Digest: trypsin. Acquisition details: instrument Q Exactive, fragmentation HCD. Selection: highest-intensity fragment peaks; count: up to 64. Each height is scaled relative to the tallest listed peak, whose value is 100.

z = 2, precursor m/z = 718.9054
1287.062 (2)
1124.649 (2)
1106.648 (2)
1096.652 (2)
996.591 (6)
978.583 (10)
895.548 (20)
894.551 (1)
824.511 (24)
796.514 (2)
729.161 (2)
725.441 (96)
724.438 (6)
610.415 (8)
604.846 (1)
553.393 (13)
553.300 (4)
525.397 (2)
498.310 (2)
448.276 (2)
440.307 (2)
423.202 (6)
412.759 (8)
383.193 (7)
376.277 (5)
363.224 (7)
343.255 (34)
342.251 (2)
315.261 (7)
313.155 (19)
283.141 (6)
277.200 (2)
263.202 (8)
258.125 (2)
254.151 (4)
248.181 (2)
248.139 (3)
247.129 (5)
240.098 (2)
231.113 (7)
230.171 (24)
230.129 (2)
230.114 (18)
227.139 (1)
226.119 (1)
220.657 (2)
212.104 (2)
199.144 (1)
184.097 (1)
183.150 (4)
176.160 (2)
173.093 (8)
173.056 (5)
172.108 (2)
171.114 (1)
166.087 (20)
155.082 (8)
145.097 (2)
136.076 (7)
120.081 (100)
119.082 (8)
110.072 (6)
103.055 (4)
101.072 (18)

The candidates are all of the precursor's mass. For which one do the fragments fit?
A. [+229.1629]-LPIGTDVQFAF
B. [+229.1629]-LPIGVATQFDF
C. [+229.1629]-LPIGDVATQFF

Result: C, [+229.1629]-LPIGDVATQFF. Matched b and y ions: 5 for A, 5 for B and 11 for C.

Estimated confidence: secure
Assigned peaks: 101.072 imm(Q), 120.081 imm(F), 145.097 internal-AT-CO, 155.082 internal-AT-H2O, 166.087 y1+, 171.114 internal-IG, 173.056 internal-GD, 173.093 internal-AT, 212.104 internal-TQ-H2O, 230.114 internal-TQ, 230.171 intact tag, 313.155 y2+, 315.261 a1+, 343.255 b1+, 383.193 internal-PIGD, 423.202 y3-H2O+, 440.307 b2+, 525.397 a3+, 553.300 internal-PIGDVA, 553.393 b3+, 610.415 b4+, 725.441 b5+, 796.514 a6+, 824.511 b6+, 895.548 b7+, 978.583 b8-H2O+, 996.591 b8+, 1096.652 a9+, 1106.648 b9-H2O+, 1124.649 b9+